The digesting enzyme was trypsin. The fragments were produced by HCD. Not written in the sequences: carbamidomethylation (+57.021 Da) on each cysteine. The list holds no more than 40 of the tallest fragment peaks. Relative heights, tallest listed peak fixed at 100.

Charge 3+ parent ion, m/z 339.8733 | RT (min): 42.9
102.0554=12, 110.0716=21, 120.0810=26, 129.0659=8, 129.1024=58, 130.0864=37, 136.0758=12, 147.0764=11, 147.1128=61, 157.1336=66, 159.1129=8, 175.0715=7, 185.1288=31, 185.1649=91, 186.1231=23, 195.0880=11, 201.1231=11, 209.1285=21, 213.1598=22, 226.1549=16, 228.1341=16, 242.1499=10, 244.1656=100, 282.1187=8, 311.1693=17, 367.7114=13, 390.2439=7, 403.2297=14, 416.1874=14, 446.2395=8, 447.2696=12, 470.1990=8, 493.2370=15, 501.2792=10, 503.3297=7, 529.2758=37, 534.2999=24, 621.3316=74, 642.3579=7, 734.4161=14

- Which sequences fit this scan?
  1) VLALSSGSRK (99%)

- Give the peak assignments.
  {"y1-H2O": 129.1024, "y1-NH3": 130.0864, "y1": 147.1128, "a2": 185.1649, "b2": 213.1598, "y6++": 311.1693, "y7++": 367.7114, "y3": 390.2439, "y8++": 403.2297, "y4": 447.2696, "y5": 534.2999, "y6": 621.3316, "y7": 734.4161}

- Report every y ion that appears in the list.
  y1, y3, y4, y5, y6, y7 and y8.

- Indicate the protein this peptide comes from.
  ATP-binding cassette sub-family C member 6 (ABCC6, O95255), residues 393 to 402.

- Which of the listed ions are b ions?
  b2.

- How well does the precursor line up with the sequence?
  Using the theoretical m/z of 339.8732, one obtains an error of +0.2 ppm.